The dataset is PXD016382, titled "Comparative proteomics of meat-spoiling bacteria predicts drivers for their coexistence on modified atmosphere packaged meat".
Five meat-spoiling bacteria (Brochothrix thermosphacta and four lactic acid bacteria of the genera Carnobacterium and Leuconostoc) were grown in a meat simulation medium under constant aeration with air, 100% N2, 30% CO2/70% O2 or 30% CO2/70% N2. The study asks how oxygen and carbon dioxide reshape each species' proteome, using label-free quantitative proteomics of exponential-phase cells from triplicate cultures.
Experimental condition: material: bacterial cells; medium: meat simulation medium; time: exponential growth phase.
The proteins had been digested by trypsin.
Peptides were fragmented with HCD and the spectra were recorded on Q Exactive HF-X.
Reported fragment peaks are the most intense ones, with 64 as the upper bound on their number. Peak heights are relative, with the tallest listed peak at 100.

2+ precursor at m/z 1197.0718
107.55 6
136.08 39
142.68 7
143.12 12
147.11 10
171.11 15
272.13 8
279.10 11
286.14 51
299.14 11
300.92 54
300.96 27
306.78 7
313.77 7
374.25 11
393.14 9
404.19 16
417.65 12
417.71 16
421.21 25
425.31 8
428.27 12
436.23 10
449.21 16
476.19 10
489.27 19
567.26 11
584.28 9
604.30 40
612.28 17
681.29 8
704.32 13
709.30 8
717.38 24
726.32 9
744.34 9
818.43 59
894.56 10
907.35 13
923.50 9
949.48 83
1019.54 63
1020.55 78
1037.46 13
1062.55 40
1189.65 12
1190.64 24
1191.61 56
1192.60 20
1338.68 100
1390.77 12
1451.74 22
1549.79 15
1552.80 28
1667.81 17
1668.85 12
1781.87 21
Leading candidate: GLDYYNDTIFEIMTLDDNLK, 0.45; or GLDYYNDTIFEIMTIDDNLK, 0.45
The I/L forms fit the peaks equally well.
What each peak is (first sequence): 1338.68 y11, 949.48 y8, 818.43 y7, 1191.61 y10, 286.14 b3, 604.30 y5, 1062.55 y9, 136.08 Imm-Y, 1552.80 y13, 421.21 a4, 717.38 y6, 1451.74 y12, 1781.87 y15, 489.27 y4, 612.28 b5, 1667.81 y14, 449.21 b4, 171.11 b2, 1037.46 b9-H2O, 143.12 a2, 279.10 internal DY, 374.25 y3, 147.11 y1, 726.32 b6, 393.14 internal YND, 584.28 a5, 709.30 b6-NH3